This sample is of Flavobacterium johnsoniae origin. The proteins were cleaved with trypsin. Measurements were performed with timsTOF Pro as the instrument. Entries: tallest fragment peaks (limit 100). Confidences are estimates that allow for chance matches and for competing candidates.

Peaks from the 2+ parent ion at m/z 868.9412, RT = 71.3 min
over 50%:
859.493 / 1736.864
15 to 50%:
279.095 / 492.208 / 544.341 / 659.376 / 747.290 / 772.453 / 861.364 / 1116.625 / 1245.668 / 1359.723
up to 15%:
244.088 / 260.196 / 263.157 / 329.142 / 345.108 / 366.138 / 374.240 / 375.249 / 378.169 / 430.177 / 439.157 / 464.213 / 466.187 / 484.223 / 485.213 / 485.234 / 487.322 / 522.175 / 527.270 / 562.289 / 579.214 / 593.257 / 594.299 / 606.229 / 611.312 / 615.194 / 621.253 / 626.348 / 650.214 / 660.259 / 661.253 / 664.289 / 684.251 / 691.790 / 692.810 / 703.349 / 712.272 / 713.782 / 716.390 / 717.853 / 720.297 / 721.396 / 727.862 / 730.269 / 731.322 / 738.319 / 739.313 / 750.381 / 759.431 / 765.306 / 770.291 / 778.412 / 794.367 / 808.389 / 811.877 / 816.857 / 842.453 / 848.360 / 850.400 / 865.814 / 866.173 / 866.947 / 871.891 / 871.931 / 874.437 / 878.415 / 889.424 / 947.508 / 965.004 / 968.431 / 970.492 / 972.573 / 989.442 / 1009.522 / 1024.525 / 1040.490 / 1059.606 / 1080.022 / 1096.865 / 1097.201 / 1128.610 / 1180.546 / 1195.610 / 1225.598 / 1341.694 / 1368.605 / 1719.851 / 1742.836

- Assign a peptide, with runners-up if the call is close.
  {"YDVNEGSISIDGINIK": 0.99}

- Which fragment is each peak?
  y(2)+ 260.20, b(2)+ 279.10, y(3)+ 374.24, b(3)+ 378.17, a(4)+ 464.21, y(4)+ 487.32, b(4)+ 492.21, y(5)+ 544.34, a(5)+ 593.26, b(5)+ 621.25, y(6)+ 659.38, b(6)-H2O+ 660.26, b(6)-NH3+ 661.25, b(7)-H2O+ 747.29, b(7)+ 765.31, y(7)+ 772.45, y(15)-H2O++ 778.41, y(8)-NH3+ 842.45, y(8)+ 859.49, b(8)-NH3+ 861.36, y(9)+ 972.57, y(10)+ 1059.61, y(11)+ 1116.63, y(12)+ 1245.67, y(13)-H2O+ 1341.69, y(13)+ 1359.72, prec+ 1736.86

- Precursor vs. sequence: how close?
  With a calculated m/z of 868.9387, the error comes to +2.9 ppm.